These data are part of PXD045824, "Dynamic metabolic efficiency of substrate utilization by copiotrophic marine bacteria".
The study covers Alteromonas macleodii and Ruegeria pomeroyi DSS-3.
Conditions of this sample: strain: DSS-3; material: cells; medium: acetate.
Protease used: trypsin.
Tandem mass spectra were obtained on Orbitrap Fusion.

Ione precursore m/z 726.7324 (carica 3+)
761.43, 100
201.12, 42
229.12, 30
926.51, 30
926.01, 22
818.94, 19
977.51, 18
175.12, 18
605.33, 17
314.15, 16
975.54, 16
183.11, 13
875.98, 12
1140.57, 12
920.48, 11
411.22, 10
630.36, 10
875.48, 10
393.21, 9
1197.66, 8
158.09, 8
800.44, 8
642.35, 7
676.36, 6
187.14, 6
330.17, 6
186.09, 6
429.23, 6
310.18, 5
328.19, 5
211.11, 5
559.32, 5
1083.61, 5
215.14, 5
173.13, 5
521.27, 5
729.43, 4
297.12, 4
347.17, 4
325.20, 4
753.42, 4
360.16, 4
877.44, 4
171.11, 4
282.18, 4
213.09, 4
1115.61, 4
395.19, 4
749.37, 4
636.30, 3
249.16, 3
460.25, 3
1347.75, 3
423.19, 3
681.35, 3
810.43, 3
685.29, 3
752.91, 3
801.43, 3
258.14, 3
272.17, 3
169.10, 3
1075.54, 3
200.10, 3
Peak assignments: [(175.12, "y1"), (347.17, "y3"), (460.25, "y4"), (559.32, "y5"), (630.36, "y6"), (729.43, "y7"), (1197.66, "y12"), (761.43, "y15^2+"), (818.94, "y16^2+"), (875.48, "y17^2+"), (926.01, "y18^2+"), (975.54, "y19^2+"), (229.12, "b2"), (328.19, "b3"), (429.23, "b4"), (158.09, "y1-NH3"), (752.91, "y15-NH3^2+"), (211.11, "b2-H2O"), (310.18, "b3-H2O"), (411.22, "b4-H2O"), (681.35, "b13-NH3^2+"), (801.43, "b16-H2O^2+"), (201.12, "a2"), (169.10, "int. PA"), (171.11, "int. AV"), (187.14, "int. TL-CO"), (200.10, "int. AQ"), (213.09, "int. DP"), (215.14, "int. TL"), (325.20, "int. PAR"), (330.17, "int. TLD"), (753.42, "y15-NH3^2+ M+1"), (875.98, "y17^2+ M+1"), (926.51, "y18^2+ M+1")]
Top candidate: EVVTLDPARPTAQAVAVLGDR
Confidence: firm
Close rivals: nothing close
Theoretical neutral mass: 2177.1804 Da
Matched intensity: 69%
Bonds covered: 12 of 20
Order taken from the database: E1-V2, P7-R9, P10-A14, G19-D20